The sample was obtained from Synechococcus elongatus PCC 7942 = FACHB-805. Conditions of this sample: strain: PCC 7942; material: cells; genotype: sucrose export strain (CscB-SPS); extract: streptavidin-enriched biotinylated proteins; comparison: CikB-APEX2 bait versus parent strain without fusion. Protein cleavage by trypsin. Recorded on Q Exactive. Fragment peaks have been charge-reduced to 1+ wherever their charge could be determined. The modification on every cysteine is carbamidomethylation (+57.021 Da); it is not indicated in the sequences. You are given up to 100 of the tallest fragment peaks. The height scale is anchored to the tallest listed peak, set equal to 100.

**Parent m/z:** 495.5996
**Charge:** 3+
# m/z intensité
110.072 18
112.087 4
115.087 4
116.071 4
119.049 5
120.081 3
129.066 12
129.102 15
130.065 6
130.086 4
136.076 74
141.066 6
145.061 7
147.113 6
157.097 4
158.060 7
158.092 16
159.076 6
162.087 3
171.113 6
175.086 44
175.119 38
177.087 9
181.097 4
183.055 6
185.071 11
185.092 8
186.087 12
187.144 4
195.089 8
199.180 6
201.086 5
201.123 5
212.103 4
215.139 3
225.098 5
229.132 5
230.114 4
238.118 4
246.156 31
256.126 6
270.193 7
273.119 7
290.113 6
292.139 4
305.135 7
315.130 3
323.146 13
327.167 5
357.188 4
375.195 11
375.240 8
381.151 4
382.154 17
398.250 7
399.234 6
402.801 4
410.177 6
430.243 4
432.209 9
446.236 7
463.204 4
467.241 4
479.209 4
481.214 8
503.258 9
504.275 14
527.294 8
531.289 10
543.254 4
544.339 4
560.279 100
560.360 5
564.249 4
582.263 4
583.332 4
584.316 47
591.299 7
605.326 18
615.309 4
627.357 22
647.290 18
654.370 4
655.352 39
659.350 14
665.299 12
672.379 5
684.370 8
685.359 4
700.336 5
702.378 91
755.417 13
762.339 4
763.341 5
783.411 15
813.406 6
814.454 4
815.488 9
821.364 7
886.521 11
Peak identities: y1 175.12; y3 375.24; y4 504.28; y5 605.33; y6 702.38; b2 270.19; b3 398.25; b4 527.29; b5 584.32; b6 655.35; b7 783.41; y1-NH3 158.09; y6-H2O 684.37; y7-NH3 813.41; a6 627.36; a7 755.42; internal QQ[Deamidated]G 315.13; internal QPT 327.17; immonium R-NH3 112.09
Top hit: RLQQ[Deamidated]GAQPTETVR
Confidence: low, 45%
Could also be: RLQ[Deamidated]QGAQPTETVR, low, 45%
The site of the modification is ambiguous.
Protein: Small ribosomal subunit protein bS16 (rpsP, Q31MB7); Taxon: Synechococcus elongatus